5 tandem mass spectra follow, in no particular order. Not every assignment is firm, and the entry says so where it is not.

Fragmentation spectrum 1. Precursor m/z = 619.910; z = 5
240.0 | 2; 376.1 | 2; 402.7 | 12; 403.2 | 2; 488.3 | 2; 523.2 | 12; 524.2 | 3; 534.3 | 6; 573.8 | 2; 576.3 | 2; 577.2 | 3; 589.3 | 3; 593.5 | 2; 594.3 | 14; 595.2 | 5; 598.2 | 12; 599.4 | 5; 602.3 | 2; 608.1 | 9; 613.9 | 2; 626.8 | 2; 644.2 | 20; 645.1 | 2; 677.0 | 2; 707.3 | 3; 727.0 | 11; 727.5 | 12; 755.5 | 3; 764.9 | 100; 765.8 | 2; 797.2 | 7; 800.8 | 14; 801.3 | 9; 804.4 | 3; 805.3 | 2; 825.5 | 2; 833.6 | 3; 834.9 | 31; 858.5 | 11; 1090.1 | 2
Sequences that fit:
- VAAEDWKKGDTFSCM[Oxidation]VGHEALPLAFTQK (prob. 85%)
- something else (prob. 15%)
Chemical formula: C138H211N35O42S2; Measured neutral mass: 3094.514 Da; Order taken from the database: V1-A20, T26-K28
Peak identities:
240.0 | 2 "unknown"; 376.1 | 2 "y3"; 402.7 | 12 "y7²⁺"; 403.2 | 2 "unknown"; 488.3 | 2 "unknown"; 523.2 | 12 "y4"; 524.2 | 3 "y4 13C"; 534.3 | 6 "unknown"; 573.8 | 2 "unknown"; 576.3 | 2 "y5-H2O"; 577.2 | 3 "y5-NH3"; 589.3 | 3 "unknown"; 593.5 | 2 "unknown"; 594.3 | 14 "y5"; 595.2 | 5 "y5 13C"; 598.2 | 12 "unknown"; 599.4 | 5 "unknown"; 602.3 | 2 "unknown"; 608.1 | 9 "unknown"; 613.9 | 2 "unknown"; 626.8 | 2 "unknown"; 644.2 | 20 "a6"; 645.1 | 2 "unknown"; 677.0 | 2 "unknown"; 707.3 | 3 "y6"; 727.0 | 11 "b20³⁺"; 727.5 | 12 "unknown"; 755.5 | 3 "unknown"; 764.9 | 100 "b21³⁺"; 765.8 | 2 "unknown"; 797.2 | 7 "unknown"; 800.8 | 14 "unknown"; 801.3 | 9 "unknown"; 804.4 | 3 "y7"; 805.3 | 2 "y7 13C"; 825.5 | 2 "unknown"; 833.6 | 3 "unknown"; 834.9 | 31 "b23³⁺ or b15-NH3²⁺"; 858.5 | 11 "b24³⁺"; 1090.1 | 2 "b20²⁺"

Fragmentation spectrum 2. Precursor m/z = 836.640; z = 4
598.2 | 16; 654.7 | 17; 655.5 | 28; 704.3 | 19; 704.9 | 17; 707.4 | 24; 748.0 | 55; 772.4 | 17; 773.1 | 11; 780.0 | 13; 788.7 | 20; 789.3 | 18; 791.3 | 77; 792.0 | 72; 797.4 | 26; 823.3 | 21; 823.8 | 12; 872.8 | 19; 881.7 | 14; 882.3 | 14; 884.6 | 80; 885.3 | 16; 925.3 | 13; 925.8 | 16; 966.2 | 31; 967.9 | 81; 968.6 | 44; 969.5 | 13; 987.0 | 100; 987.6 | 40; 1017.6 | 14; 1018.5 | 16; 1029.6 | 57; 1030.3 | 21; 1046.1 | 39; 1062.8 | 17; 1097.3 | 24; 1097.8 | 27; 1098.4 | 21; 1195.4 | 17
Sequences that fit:
- SAVQGPPERDLCGCYSVSSVLPGCAEPWNHGK (prob. 90%)
Chemical formula: C143H219N41O46S3; Measured neutral mass: 3342.531 Da; Order taken from the database: S1-A2, P6-L11, S16-V17, S19-V20, L21-K32
Peak identities:
598.2 | 16 "unknown"; 654.7 | 17 "unknown"; 655.5 | 28 "unknown"; 704.3 | 19 "unknown"; 704.9 | 17 "unknown"; 707.4 | 24 "b14²⁺"; 748.0 | 55 "y14²⁺"; 772.4 | 17 "unknown"; 773.1 | 11 "unknown"; 780.0 | 13 "unknown"; 788.7 | 20 "unknown"; 789.3 | 18 "unknown"; 791.3 | 77 "y15²⁺"; 792.0 | 72 "unknown"; 797.4 | 26 "unknown"; 823.3 | 21 "unknown"; 823.8 | 12 "unknown"; 872.8 | 19 "unknown"; 881.7 | 14 "unknown"; 882.3 | 14 "b17²⁺"; 884.6 | 80 "y17²⁺"; 885.3 | 16 "unknown"; 925.3 | 13 "unknown"; 925.8 | 16 "b18²⁺"; 966.2 | 31 "y18²⁺"; 967.9 | 81 "y27³⁺"; 968.6 | 44 "unknown"; 969.5 | 13 "unknown"; 987.0 | 100 "y28³⁺"; 987.6 | 40 "unknown"; 1017.6 | 14 "y19²⁺"; 1018.5 | 16 "b20²⁺"; 1029.6 | 57 "y29³⁺"; 1030.3 | 21 "unknown"; 1046.1 | 39 "y20²⁺"; 1062.8 | 17 "y30³⁺"; 1097.3 | 24 "unknown"; 1097.8 | 27 "y21²⁺"; 1098.4 | 21 "unknown"; 1195.4 | 17 "unknown"

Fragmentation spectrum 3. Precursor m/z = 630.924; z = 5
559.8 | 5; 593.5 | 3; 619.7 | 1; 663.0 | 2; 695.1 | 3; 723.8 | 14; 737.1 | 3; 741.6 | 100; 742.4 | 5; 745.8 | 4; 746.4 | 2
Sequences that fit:
- GMADQDGLKPTIDKPSEDSPPLEMLGPRR (prob. 60%)
- something else (prob. 40%)
Measured neutral mass: 3149.584 Da
Peak identities:
559.8 | 5 "unknown"; 593.5 | 3 "unknown"; 619.7 | 1 "unknown"; 663.0 | 2 "unknown"; 695.1 | 3 "unknown"; 723.8 | 14 "unknown"; 737.1 | 3 "unknown"; 741.6 | 100 "unknown"; 742.4 | 5 "unknown"; 745.8 | 4 "y20³⁺"; 746.4 | 2 "unknown"

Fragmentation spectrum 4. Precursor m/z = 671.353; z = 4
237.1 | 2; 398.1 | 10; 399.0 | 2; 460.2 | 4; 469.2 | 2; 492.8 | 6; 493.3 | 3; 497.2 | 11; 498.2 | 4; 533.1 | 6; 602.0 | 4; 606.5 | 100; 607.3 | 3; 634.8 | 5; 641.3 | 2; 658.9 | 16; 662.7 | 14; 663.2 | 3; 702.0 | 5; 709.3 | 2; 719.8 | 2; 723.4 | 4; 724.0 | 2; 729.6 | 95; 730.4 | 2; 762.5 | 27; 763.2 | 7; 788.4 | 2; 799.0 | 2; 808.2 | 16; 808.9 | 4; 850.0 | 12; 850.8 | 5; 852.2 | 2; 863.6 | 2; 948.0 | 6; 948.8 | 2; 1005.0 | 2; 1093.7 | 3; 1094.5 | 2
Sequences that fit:
- FLHVPDTFEGHFDGVPVISKGQQK (prob. 90%)
Chemical formula: C124H184N32O35; Measured neutral mass: 2681.383 Da; Order taken from the database: F1-L2, P5-D6, T7-E9, G10-H11, F12-V15, P16-V17, I18-K20, G21-K24
Peak identities:
237.1 | 2 "unknown"; 398.1 | 10 "b3"; 399.0 | 2 "b3 13C"; 460.2 | 4 "y4"; 469.2 | 2 "unknown"; 492.8 | 6 "y9²⁺"; 493.3 | 3 "unknown"; 497.2 | 11 "b4"; 498.2 | 4 "b4 13C"; 533.1 | 6 "unknown"; 602.0 | 4 "unknown"; 606.5 | 100 "unknown"; 607.3 | 3 "unknown"; 634.8 | 5 "unknown"; 641.3 | 2 "unknown"; 658.9 | 16 "y18³⁺"; 662.7 | 14 "unknown"; 663.2 | 3 "unknown"; 702.0 | 5 "y13²⁺"; 709.3 | 2 "b6"; 719.8 | 2 "unknown"; 723.4 | 4 "unknown"; 724.0 | 2 "unknown"; 729.6 | 95 "y20³⁺"; 730.4 | 2 "unknown"; 762.5 | 27 "y21³⁺"; 763.2 | 7 "unknown"; 788.4 | 2 "y7"; 799.0 | 2 "y15²⁺"; 808.2 | 16 "y22³⁺"; 808.9 | 4 "unknown"; 850.0 | 12 "b15²⁺"; 850.8 | 5 "unknown"; 852.2 | 2 "unknown"; 863.6 | 2 "unknown"; 948.0 | 6 "b17²⁺"; 948.8 | 2 "unknown"; 1005.0 | 2 "unknown"; 1093.7 | 3 "y20²⁺"; 1094.5 | 2 "unknown"

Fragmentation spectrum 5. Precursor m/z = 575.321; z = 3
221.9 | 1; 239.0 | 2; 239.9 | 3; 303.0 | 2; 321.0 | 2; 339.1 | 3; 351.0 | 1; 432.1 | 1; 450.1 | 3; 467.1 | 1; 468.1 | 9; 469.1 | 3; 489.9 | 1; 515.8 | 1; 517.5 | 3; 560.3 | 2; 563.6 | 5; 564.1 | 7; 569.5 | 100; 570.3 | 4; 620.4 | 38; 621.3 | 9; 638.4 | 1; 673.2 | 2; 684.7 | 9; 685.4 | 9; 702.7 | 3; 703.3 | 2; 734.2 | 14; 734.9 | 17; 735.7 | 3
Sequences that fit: none found
Measured neutral mass: 1722.941 Da

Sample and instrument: Derived from Homo sapiens. The sample was digested using trypsin. The instrument in this experiment was LTQ Orbitrap Velos. Fragment tolerance: 0.5 m/z.